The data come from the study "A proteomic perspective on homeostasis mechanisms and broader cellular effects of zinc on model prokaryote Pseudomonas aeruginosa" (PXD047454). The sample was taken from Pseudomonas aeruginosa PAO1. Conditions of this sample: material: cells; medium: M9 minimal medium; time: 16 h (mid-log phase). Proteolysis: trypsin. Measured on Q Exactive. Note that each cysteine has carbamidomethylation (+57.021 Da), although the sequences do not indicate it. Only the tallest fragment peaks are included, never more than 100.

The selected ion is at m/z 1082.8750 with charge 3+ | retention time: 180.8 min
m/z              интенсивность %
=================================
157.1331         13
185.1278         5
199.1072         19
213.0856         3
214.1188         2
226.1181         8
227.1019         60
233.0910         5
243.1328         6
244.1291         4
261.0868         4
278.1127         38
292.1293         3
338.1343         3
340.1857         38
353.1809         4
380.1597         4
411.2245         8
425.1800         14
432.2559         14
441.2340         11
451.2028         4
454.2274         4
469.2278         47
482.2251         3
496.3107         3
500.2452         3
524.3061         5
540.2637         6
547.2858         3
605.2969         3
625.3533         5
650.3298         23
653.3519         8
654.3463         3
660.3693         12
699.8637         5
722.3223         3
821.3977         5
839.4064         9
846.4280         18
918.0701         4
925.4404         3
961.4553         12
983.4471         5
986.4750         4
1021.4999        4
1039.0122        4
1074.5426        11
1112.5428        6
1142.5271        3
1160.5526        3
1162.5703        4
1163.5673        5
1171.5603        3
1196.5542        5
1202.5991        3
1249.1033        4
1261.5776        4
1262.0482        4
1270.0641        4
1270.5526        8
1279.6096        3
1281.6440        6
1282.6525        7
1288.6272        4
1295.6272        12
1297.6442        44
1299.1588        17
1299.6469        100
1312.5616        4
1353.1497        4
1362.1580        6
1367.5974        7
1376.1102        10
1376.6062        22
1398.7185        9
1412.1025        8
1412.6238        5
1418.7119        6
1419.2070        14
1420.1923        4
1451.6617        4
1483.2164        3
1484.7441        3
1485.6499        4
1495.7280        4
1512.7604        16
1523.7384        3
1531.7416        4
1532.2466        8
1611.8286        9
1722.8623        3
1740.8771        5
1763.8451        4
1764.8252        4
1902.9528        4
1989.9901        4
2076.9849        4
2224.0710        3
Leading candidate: ALPELEPSSVFSSYQVNVPQIDADIDREK
Est. probability: 0.99
Modified residues: none
Error: -1.9 ppm
Intensity explained: 67%
Cleavages seen: 21 of 28
From protein: Efflux pump membrane transporter (mexF, Q9I0Y8)
Residues: 717-745
Species: Pseudomonas aeruginosa
Fragment assignments: 432.2559 -> y3; 547.2858 -> y4; 660.3693 -> y5; 846.4280 -> y7; 961.4553 -> y8; 1074.5426 -> y9; 1202.5991 -> y10; 1299.6469 -> y11; 650.3298 -> y11 2+; 1398.7185 -> y12; 699.8637 -> y12 2+; 1512.7604 -> y13; 1611.8286 -> y14; 1902.9528 -> y16; 1989.9901 -> y17; 1039.0122 -> y18 2+; 2224.0710 -> y19; 1112.5428 -> y19 2+; 1249.1033 -> y22 2+; 1297.6442 -> y23 2+; 1362.1580 -> y24 2+; 1418.7119 -> y25 2+; 1483.2164 -> y26 2+; 1531.7416 -> y27 2+; 1021.4999 -> y27 3+; 185.1278 -> b2; 411.2245 -> b4; 524.3061 -> b5; 653.3519 -> b6; 1281.6440 -> y11-H2O; 1495.7280 -> y13-NH3; 1722.8623 -> y15-NH3; 1288.6272 -> y23-H2O 2+; 1353.1497 -> y24-H2O 2+; 157.1331 -> a2; 496.3107 -> a5; 625.3533 -> a6; 199.1072 -> internal PE-CO; 214.1188 -> internal VN; 226.1181 -> internal PQ; 227.1019 -> internal PE; 243.1328 -> internal EL; 292.1293 -> internal YQ; 338.1343 -> internal SSY; 340.1857 -> internal LPE; 454.2274 -> internal PQID; 469.2278 -> internal PELE; 500.2452 -> internal DIDR; 1282.6525 -> y11-H2O M+1; 1419.2070 -> y25 2+ M+1; 1532.2466 -> y27 2+ M+1